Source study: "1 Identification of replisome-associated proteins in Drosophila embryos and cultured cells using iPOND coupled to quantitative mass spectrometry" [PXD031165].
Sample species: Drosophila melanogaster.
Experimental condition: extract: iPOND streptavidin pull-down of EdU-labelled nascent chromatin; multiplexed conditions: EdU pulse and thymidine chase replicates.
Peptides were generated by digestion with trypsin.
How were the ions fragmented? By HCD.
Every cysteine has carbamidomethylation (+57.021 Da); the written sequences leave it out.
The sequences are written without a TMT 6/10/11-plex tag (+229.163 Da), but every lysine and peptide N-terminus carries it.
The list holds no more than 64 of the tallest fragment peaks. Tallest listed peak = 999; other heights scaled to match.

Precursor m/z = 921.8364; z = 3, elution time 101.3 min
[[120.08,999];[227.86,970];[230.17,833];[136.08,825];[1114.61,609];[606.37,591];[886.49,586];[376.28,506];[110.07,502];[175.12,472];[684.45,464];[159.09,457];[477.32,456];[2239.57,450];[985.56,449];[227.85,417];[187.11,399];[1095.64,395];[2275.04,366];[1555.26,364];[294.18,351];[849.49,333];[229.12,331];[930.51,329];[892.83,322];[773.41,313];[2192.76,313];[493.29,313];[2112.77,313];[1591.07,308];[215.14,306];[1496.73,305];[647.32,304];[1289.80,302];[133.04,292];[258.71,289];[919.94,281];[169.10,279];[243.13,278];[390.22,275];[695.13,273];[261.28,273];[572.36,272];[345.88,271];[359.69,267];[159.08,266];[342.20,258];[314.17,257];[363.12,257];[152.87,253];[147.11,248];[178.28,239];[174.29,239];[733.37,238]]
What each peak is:
mz,ion
376.28,y1 +K
477.32,y2 +T
606.37,y3 +E
849.49,y6 +GSV
773.41,b5
886.49,b6 +L
985.56,b7 +V
1114.61,b8 +E
930.51,y15-H2O^2+
342.20,int. LVE
133.04,imm. C(cam)
230.17,whole tag
Suggested sequence: LPM[Oxidation]DALVEIECIALTGSVETK
Probability: 0.90
PTMs: oxidation on M3 | Monoisotopic mass: 2762.4852 Da | Precursor error: +0.8 ppm | Explained intensity: 27% | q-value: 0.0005